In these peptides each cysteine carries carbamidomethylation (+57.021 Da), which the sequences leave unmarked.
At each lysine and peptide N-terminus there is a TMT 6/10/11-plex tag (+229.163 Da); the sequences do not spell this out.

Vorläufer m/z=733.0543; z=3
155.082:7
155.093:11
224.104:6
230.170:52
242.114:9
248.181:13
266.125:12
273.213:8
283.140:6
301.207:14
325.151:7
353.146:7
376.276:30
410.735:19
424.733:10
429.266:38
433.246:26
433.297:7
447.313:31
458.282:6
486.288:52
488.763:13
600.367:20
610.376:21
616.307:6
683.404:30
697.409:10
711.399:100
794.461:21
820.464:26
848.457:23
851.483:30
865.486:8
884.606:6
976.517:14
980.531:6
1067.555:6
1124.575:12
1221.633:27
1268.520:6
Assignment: AQGPQHQPGSEGPSYAK, 0.99
Mods: only the fixed ones | Molecular formula: C90[13C]8H151N25[15N]2O30 | Calculated mass: 2196.1329 Da | Error: +3.7 ppm | Matched intensity: 81% | Backbone bonds with an ion: 15 of 16 | From protein: Mitochondrial import inner membrane translocase subunit TIM50 (Timm50, Q9D880) | Residues: 48-64 | Taxon: Mus musculus
Ions assigned: 155.082 = internal GP | 224.104 = internal PGS-H2O | 230.170 = cleaved tag | 242.114 = internal PGS | 266.125 = internal QH | 273.213 = a_1 | 283.140 = internal QGP | 301.207 = b_1 | 376.276 = y_1 | 424.733 = b_6²⁺ | 429.266 = b_2 | 447.313 = y_2 | 486.288 = b_3 | 488.763 = b_7²⁺ | 610.376 = y_3 | 683.404 = a_5 | 697.409 = y_4 | 711.399 = b_5 | 794.461 = y_5 | 820.464 = a_6 | 848.457 = b_6 | 851.483 = y_6 | 976.517 = b_7 | 980.531 = y_7 | 1067.555 = y_8 | 1124.575 = y_9 | 1221.633 = y_10

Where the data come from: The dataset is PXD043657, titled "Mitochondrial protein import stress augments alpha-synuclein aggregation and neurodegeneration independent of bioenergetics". Species: Mus musculus. Sample conditions: material: spinal cord, Triton X-100 insoluble fraction; extract: 0.5% Triton X-100 insoluble fraction. Proteins were digested with trypsin. These spectra were measured on Orbitrap Fusion Lumos.